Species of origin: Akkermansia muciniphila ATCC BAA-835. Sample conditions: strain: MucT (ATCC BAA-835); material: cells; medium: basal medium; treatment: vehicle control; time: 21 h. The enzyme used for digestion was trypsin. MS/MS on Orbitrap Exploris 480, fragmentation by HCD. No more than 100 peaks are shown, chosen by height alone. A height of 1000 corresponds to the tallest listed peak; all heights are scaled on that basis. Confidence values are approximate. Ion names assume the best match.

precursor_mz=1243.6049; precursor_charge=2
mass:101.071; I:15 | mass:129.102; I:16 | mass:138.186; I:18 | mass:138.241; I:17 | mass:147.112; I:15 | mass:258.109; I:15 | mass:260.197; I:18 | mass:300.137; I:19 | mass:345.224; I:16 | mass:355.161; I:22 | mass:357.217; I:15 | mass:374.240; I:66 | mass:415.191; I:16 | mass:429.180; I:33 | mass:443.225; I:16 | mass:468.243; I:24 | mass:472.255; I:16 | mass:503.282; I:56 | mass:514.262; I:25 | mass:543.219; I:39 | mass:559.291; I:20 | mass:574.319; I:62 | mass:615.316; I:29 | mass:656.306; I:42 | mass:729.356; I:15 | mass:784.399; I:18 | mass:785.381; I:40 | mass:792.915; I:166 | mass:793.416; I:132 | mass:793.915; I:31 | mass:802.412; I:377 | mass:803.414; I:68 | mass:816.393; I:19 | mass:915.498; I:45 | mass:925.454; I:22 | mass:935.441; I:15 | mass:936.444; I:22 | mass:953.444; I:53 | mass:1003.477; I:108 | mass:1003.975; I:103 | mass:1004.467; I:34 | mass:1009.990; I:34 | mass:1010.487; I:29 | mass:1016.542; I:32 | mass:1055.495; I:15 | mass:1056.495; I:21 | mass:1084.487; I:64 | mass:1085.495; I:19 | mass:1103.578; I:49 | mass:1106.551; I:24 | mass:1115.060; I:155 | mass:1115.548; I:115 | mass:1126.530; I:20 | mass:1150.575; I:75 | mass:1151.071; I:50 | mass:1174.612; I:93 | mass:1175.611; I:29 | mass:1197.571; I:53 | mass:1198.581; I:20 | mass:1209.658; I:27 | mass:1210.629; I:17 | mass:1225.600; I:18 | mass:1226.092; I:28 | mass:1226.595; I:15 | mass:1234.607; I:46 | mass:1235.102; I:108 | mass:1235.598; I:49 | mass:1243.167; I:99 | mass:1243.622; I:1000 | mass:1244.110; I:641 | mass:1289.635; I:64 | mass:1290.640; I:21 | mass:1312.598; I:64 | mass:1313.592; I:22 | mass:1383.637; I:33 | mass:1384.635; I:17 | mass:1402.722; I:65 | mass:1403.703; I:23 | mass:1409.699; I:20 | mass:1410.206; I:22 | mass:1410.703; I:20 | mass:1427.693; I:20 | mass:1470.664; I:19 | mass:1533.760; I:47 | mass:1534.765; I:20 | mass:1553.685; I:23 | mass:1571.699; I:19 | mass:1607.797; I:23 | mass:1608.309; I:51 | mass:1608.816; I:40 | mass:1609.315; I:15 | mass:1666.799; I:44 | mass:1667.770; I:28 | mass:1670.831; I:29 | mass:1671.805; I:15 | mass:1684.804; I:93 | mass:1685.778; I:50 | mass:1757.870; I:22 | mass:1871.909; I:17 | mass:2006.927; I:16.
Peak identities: 802.41 y7, 1115.06 y20^2+, 1235.10 p-NH3^2+, 1174.61 y11, 1684.80 b16, 1150.58 y21^2+, 803.41 y7 M+1, 374.24 y3, 1402.72 y13, 1084.49 b10, 1312.60 b12, 1289.64 y12, 574.32 y5, 503.28 y4, 953.44 b9, 1197.57 b11, 1151.07 y21^2+ M+1, 1103.58 y10, 1235.60 p-NH3^2+ M+1, 1533.76 y14, 1234.61 p-H2O^2+, 915.50 y8, 1666.80 b16-H2O, 656.31 internal PMAENL, 785.38 y7-NH3, 543.22 internal PMAEN, 1009.99 y18^2+, 429.18 internal PMAE, 1383.64 b13, 1016.54 y9, 1175.61 y11 M+1, 1010.49 y18^2+ M+1, 615.32 b6, 1670.83 y15, 1667.77 b16-NH3, 1106.55 y20-NH3^2+, 468.24 b5, 1757.87 y16, 355.16 b4, 1313.59 b12 M+1, 925.45 a9, 936.44 y17^2+, 1056.50 a10, 1290.64 y12 M+1, 1198.58 b11 M+1, 1534.77 y14 M+1, 559.29 internal PLFNS, 300.14 internal PMA, 1470.66 b14, 1085.50 b10 M+1, 816.39 b8, 1571.70 b15, 260.20 y2, 784.40 y7-H2O, 1871.91 y17, 1384.64 b13 M+1, 129.10 y1-H2O, 472.26 internal PLFN, 147.11 y1, 357.22 y3-NH3, 729.36 b7, 935.44 b9-H2O, 258.11 b3
Candidate: GEAPLFNSHMLDASTLPMAENLK, 0.99
Mods: none | Molecular formula: C108H172N28O35S2 | Monoisotopic mass: 2485.1981 Da | Intensity explained: 48% | Species: Akkermansia muciniphila | Precursor neutral mass: 2485.195 Da